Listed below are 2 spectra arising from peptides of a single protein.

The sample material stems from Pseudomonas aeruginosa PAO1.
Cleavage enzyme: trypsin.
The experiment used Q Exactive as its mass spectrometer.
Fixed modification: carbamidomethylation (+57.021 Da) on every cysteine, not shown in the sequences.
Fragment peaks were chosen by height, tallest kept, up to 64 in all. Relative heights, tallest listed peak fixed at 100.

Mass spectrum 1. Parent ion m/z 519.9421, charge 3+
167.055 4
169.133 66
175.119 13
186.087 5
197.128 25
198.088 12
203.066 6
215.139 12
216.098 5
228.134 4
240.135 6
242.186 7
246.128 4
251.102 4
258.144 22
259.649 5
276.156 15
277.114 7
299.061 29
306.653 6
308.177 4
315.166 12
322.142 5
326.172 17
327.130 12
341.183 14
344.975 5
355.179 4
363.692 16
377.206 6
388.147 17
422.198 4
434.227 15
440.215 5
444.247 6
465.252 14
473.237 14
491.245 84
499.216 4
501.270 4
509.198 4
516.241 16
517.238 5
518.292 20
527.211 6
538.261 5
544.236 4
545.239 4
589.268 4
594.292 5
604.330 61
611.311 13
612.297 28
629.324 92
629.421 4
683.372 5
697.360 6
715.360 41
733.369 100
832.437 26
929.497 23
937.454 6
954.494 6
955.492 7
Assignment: LKSDGQPVEIGGTEK
Conf.: 99%
Lower-ranked matches: n/a
Annotation: {"int. PV-CO": 169.13, "int. GQ": 186.09, "int. PV": 197.13, "int. GGT-H2O": 198.09, "int. SD": 203.07, "int. GGT": 216.10, "int. IGG": 228.13, "b2": 242.19, "y5^2": 246.13, "y2-H2O": 258.14, "y2": 276.16, "b6-NH3^2": 306.65, "b6^2": 315.17, "int. PVE": 326.17, "b7-NH3^2": 355.18, "b7^2": 363.69, "y3": 377.21, "int. SDGQ": 388.15, "y4": 434.23, "b4": 444.25, "y9^2": 465.25, "y5-H2O": 473.24, "y5": 491.25, "b5": 501.27, "y6": 604.33, "b6-H2O": 611.31, "b6-NH3": 612.30, "b6": 629.32, "b14-H2O^2": 697.36, "y7-H2O": 715.36, "y7": 733.37, "y8": 832.44, "y9": 929.50, "b9-NH3": 937.45, "b9": 954.49, "b9 M+1": 955.49}

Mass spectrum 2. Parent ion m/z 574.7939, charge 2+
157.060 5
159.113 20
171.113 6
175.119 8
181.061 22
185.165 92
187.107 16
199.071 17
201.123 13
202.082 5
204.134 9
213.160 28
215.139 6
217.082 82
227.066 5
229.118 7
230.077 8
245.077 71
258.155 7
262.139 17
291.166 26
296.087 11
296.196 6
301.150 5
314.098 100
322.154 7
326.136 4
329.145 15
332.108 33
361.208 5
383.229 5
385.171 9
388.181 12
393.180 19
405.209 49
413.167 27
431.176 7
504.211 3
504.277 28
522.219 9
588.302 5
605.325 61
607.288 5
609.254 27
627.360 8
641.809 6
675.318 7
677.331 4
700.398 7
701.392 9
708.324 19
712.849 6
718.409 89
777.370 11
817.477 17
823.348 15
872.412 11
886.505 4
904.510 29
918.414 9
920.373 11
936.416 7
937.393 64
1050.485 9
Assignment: DESVLTVNSGK
Conf.: 99%
Lower-ranked matches: n/a
Annotation: {"y2-NH3": 187.11, "int. TV": 201.12, "int. NS": 202.08, "y2": 204.13, "int. LT": 215.14, "a2": 217.08, "b2-H2O": 227.07, "b2": 245.08, "y3": 291.17, "int. VNS": 301.15, "b3-H2O": 314.10, "b3": 332.11, "y4-NH3": 388.18, "y4": 405.21, "b4-H2O": 413.17, "b4": 431.18, "y5": 504.28, "y6-NH3": 588.30, "y6": 605.33, "y7-H2O": 700.40, "y7": 718.41, "y8": 817.48, "y9-H2O": 886.51, "y9": 904.51}
Apparently also in the isolation window: VINDVSEMDK (2+, m/z 575.28): b2 213.16, y2 262.14, y3 393.18, y4 522.22, y5 609.25, y6 708.32, y7 823.35, y8 937.39

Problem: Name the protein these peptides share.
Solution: Leucine--tRNA ligase (leuS, Q9HX33).

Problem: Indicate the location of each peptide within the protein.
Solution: DESVLTVNSGK (386-396), LKSDGQPVEIGGTEK (618-632).

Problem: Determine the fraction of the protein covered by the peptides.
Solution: Coverage 3% (26/873 residues).